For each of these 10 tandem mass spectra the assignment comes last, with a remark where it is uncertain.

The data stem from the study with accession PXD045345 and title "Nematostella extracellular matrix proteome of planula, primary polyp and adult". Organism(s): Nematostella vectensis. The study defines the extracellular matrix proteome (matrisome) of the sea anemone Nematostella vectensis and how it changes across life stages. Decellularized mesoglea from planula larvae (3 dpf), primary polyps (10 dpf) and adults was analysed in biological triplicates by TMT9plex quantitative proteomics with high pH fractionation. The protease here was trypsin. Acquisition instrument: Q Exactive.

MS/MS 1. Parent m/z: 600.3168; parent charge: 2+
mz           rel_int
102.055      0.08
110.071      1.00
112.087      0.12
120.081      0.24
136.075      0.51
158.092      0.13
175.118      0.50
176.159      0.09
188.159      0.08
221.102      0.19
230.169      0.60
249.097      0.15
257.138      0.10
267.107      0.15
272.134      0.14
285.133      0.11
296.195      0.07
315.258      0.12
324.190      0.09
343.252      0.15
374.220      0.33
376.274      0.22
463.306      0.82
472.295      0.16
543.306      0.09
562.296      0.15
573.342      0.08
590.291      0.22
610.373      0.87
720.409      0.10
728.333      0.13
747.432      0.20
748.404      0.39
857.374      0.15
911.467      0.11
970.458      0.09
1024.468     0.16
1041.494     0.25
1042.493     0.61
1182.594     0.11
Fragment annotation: y1 +R 175.118 | y5 728.333 | y6 +E 857.374 | b1 +[+229.1629]-I 343.252 | b2 +E 472.295 | b4 +EF 748.404 | b5 +Y 911.467 | y1-NH3 158.092 | y2-NH3 272.134 | a1 315.258 | a3 573.342 | a4 720.409 | E immonium 102.055 | R-NH3 immonium 112.087 | F immonium 120.081 | Y immonium 136.075 | tag ion 230.169
Potential peptides:
#1 [+229.1629]-IEEFYNR 80%
Observed mass: 1198.619 Da

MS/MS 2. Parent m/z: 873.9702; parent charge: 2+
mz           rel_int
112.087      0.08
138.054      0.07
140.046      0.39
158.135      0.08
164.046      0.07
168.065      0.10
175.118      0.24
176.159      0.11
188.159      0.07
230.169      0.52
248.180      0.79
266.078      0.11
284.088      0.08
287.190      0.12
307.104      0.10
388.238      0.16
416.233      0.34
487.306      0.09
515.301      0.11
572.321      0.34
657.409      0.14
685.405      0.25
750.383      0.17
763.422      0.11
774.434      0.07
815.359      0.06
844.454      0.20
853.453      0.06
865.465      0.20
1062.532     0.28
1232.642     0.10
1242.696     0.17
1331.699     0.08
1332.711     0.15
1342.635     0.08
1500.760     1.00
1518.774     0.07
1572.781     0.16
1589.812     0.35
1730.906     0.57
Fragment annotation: none made
Potential peptides: no reliable match
Observed mass: 1745.926 Da

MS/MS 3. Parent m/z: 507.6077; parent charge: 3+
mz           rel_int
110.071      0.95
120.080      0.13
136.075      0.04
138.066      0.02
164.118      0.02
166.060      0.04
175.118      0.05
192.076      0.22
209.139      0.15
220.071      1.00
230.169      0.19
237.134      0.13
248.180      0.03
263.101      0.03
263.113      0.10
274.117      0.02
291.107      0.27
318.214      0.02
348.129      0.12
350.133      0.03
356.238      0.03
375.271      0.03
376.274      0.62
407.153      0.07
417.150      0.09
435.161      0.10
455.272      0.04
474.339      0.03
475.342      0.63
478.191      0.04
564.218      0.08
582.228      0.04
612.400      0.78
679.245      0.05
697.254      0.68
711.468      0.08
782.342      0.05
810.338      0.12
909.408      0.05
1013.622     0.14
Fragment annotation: none made
Potential peptides: no confident match
Observed mass: 1519.801 Da

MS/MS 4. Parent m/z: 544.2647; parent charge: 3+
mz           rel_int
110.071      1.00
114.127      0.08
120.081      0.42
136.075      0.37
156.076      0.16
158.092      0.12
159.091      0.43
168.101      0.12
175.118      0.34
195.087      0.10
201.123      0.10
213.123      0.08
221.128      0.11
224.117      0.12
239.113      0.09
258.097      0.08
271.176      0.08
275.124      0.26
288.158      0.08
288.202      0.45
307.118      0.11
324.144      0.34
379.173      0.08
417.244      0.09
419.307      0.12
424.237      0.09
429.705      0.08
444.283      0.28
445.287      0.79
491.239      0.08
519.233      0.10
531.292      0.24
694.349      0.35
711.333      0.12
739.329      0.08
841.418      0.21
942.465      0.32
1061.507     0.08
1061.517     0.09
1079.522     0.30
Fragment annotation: none made
Potential peptides: no peptide assigned
Observed mass: 1629.772 Da

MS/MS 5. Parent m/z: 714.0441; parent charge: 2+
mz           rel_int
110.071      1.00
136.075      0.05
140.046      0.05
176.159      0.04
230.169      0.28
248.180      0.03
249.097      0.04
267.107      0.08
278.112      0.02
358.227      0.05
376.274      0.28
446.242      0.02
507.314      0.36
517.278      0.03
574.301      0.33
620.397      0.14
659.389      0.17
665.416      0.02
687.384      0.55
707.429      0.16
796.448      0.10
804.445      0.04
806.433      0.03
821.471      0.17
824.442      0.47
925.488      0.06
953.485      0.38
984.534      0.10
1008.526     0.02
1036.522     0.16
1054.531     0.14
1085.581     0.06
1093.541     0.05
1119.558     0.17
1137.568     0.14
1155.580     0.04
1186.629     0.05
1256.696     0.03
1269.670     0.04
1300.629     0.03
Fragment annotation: none made
Potential peptides: unidentified
Observed mass: 1426.074 Da

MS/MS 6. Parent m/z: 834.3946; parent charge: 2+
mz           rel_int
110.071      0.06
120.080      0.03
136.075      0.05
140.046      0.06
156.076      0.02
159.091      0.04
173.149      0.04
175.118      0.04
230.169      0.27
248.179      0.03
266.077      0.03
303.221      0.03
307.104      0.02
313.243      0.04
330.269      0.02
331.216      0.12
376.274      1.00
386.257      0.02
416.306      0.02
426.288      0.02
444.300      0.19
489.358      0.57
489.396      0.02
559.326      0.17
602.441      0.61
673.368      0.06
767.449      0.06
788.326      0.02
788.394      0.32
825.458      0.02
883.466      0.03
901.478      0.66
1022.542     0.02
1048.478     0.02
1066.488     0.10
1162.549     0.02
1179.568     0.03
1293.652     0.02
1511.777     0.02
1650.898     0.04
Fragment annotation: none made
Potential peptides: unknown
Observed mass: 1666.775 Da

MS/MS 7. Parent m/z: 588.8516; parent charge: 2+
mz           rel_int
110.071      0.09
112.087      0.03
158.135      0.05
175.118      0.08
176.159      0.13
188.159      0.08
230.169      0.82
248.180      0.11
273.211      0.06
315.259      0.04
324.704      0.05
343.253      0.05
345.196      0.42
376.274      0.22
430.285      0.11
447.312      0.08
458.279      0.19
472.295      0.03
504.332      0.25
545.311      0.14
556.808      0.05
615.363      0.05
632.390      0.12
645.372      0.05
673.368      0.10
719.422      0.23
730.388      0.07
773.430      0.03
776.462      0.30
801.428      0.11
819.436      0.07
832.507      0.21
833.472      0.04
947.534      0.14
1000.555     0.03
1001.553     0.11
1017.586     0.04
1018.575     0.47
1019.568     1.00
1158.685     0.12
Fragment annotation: y1 +K[+229.1629] 376.274 | y2 +A 447.312 | y3 +G 504.332 | y4 +Q 632.390 | y5 +S 719.422 | y6 +L 832.507 | b1 +[+229.1629]-D 345.196 | b2 +L 458.279 | b3 +S 545.311 | b4 +Q 673.368 | b5 +G 730.388 | b6 +A 801.428 | y4-NH3 615.363 | a2 430.285 | a4 645.372 | a6 773.430 | tag ion 230.169
Potential peptides:
#1 [+229.1629]-DLSQGAK[+229.1629] 98%
Mods: a TMT 6/10/11-plex tag on the N-terminus and a TMT 6/10/11-plex tag on K7 | Error: -2.5 ppm | Share of listed intensity explained: 50% | Observed mass: 1175.689 Da | Order not fixed by the main ion series: none

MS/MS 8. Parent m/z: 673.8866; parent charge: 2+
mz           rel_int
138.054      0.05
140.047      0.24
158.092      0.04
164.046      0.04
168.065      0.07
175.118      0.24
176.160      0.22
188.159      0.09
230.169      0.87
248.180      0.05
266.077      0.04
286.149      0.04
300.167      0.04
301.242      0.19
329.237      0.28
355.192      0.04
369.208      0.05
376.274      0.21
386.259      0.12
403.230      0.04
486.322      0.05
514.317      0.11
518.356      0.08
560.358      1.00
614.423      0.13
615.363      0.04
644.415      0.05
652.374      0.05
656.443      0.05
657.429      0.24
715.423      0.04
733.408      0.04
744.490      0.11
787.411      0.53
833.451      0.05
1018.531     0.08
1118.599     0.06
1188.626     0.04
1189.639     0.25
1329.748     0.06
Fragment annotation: y1 +K[+229.1629] 376.274 | y3 +PS 560.358 | y6 +TGD 833.451 | y8 +GQ 1018.531 | b1 +[+229.1629]-V 329.237 | b2 +G 386.259 | b3 +Q 514.317 | b4 +T 615.363 | b6 +GD 787.411 | a1 301.242 | a3 486.322 | tag ion 230.169
Potential peptides:
#1 [+229.1629]-VGQTGDPSK[+229.1629] 80%
Observed mass: 1345.759 Da

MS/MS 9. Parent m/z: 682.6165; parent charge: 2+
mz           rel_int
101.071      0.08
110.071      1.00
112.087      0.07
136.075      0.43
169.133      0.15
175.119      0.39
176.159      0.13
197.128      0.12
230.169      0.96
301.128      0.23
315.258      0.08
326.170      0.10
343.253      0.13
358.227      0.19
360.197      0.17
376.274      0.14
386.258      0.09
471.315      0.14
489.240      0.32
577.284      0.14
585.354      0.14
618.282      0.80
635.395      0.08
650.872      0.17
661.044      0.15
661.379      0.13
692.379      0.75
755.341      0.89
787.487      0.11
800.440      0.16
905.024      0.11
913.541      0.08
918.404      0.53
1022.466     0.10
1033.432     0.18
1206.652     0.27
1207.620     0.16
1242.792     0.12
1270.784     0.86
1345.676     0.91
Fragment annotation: none made
Potential peptides: no peptide assigned
Observed mass: 1363.218 Da

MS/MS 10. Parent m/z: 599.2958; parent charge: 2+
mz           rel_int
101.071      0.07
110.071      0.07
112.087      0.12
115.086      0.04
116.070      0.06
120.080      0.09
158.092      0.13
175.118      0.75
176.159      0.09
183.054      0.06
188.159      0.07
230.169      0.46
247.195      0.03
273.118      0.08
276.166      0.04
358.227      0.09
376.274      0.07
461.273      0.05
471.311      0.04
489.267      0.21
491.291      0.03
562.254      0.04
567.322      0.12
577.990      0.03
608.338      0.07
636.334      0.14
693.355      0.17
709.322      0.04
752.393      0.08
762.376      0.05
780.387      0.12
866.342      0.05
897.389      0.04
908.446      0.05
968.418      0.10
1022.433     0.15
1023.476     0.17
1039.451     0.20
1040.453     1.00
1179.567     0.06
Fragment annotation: y1 +R 175.118 | y2 +T 276.166 | y5 +GDN 562.254 | y6 +F 709.322 | b3 +[+229.1629]-MAG 489.267 | b4 +F 636.334 | b5 +G 693.355 | b8 +DNT 1023.476 | y1-NH3 158.092 | y5-NH3++ 273.118 | a3 461.273 | a4 608.338 | R-NH3 immonium 112.087 | F immonium 120.080 | tag ion 230.169
Potential peptides:
#1 [+229.1629]-MAGFGDNTR 60%
Observed mass: 1196.577 Da